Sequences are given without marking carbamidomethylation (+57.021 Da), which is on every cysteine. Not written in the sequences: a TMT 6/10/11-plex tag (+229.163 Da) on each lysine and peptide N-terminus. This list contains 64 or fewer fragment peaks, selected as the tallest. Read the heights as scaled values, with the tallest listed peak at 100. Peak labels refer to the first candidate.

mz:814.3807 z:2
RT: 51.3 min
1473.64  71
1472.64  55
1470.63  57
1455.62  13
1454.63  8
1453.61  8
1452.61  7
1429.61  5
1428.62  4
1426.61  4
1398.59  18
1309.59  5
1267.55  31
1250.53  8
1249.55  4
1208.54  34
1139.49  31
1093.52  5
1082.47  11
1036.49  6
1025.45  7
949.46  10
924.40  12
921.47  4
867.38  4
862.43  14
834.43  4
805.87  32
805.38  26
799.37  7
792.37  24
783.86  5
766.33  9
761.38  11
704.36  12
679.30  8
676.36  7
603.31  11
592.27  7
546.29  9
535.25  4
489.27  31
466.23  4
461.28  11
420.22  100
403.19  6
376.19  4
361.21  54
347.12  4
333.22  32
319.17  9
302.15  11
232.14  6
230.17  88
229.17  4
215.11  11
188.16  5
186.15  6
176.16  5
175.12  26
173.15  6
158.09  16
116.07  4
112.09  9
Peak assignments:
112.09 → R-NH3 immonium
158.09 → y1-NH3
175.12 → y1
215.11 → y2-NH3
230.17 → cleaved tag
232.14 → y2
302.15 → y3-NH3
319.17 → y3
333.22 → a1
347.12 → int SSGD
361.21 → b1
403.19 → y4-NH3
420.22 → y4
461.28 → a2
489.27 → b2
535.25 → y5
546.29 → b3
592.27 → y6
603.31 → b4
676.36 → a5
679.30 → y7
704.36 → b5
761.38 → b6
766.33 → y8
805.38 → prec-H2O 2+
805.87 → prec-NH3 2+
834.43 → a7
862.43 → b7
867.38 → y9
921.47 → a8
924.40 → y10
949.46 → b8
1025.45 → y11
1036.49 → b9
1082.47 → y12
1093.52 → b10
1139.49 → y13
1208.54 → b11
1249.55 → y14-H2O
1250.53 → y14-NH3
1267.55 → y14
1309.59 → b12
Best hit: MQGGTGTSSGDTSGR
Match confidence: almost certain, 99%
Mods: only the fixed ones | Theoretical neutral mass: 1626.7471 Da | Mass error: -0.1 ppm | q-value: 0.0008 | Neutral mass: 1626.747 Da | Cleavage: one end was not made by the enzyme

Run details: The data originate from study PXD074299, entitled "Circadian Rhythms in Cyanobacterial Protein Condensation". Source species: Synechococcus elongatus PCC 7942 = FACHB-805. Sample details: strain: PCC 7942; time: dawn; extract: soluble supernatant fraction. The protein sample was treated with trypsin for digestion. MS2 spectra: HCD, acquired on Orbitrap Fusion Lumos.